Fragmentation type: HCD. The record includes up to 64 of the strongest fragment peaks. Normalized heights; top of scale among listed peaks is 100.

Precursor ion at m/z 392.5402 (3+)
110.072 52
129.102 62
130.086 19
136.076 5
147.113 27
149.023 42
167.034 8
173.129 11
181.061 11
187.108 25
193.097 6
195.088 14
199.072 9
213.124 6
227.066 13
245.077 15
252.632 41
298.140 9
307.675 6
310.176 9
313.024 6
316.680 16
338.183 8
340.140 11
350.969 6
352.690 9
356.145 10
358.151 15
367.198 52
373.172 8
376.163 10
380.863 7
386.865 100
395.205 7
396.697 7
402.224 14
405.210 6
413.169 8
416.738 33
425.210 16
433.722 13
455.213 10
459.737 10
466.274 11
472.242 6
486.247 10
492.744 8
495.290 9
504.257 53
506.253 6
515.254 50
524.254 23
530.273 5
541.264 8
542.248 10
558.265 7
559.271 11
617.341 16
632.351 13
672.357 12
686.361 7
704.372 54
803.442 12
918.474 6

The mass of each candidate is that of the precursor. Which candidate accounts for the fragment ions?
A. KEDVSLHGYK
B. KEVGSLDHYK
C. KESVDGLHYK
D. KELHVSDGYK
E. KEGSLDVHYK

A = KEDVSLHGYK.

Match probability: 0.99
Explained peaks:
- precursor-NH3(3+), 386.865
- y1-H2O, 129.102
- y6, 704.372
- y4, 504.257
- Imm-H, 110.072
- y3, 367.198
- b9(2+), 515.254
- y4(2+), 252.632
- y1, 147.113
- int. VS, 187.108
- y9(2+), 524.254
- y1-NH3, 130.086
- y5, 617.341
- b8-NH3(2+), 425.210
- int. HGY, 358.151
- int. ED, 245.077
- y7(2+), 402.224
- int. HG, 195.088
- b8(2+), 433.722
- int. ED-H2O, 227.066
- y7, 803.442
- b6, 672.357
- b5, 559.271
- y8(2+), 459.737
- b4-NH3, 455.213
- y4-H2O, 486.247
- b5-NH3, 542.248
- b3-NH3, 356.145
- y6(2+), 352.690
- y2, 310.176
- b3, 373.172
- int. SLH, 338.183
- b5-H2O, 541.264
- int. SLHG, 395.205
- b7-NH3(2+), 396.697
- y6-H2O, 686.361
- y8, 918.474
- b9-H2O(2+), 506.253
- b7(2+), 405.210
- b4, 472.242
- Imm-Y, 136.076